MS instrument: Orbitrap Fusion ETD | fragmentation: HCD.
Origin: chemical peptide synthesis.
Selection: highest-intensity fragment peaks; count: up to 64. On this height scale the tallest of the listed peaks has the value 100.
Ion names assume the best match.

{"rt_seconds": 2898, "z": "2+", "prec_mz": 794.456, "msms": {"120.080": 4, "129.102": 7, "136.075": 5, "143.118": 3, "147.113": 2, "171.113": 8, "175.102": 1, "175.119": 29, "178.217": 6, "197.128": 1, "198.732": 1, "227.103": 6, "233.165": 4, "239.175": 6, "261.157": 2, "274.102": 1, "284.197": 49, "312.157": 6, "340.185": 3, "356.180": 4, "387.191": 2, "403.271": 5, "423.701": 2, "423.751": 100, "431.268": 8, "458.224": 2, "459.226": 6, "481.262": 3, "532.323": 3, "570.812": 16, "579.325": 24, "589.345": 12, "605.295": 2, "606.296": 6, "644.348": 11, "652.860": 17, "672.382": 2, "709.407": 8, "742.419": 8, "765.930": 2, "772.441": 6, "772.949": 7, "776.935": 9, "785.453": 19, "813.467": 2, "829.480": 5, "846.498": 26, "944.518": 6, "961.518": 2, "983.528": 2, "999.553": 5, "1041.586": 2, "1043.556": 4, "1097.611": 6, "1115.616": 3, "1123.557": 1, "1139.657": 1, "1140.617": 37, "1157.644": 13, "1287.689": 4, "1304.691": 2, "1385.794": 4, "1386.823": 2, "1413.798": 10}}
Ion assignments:
y1 175.12
y4 532.32
y5 589.35
y7 846.50
y7(2+) 423.75
y8 961.52
y8(2+) 481.26
y10 1157.64
y10(2+) 579.33
y11 1304.69
y11(2+) 652.86
y12(2+) 709.41
y13(2+) 765.93
b2 171.11
b3 284.20
b4 431.27
b7 742.42
b9 999.55
b13 1413.80
y7-NH3 829.48
y9-NH3 1043.56
y10-NH3 1140.62
y10-NH3(2+) 570.81
y11-NH3 1287.69
y11-NH3(2+) 644.35
a2 143.12
a4 403.27
a13 1385.79
precursor-H2O(2+) 785.45
PV internal 197.13
LF-CO internal 233.17
LF internal 261.16
PVD internal 312.16
FPVD internal 459.23
imm. F 120.08
Hits:
- GLLFPVDTRGPFIR 99%
PTMs: none | Formula: C75H118N20O18 | Explained intensity: 82% | Backbone bonds with an ion: 9 of 13 | Observed mass: 1586.897 Da | Order taken from the database: P5-V6, T8-R9, P11-I13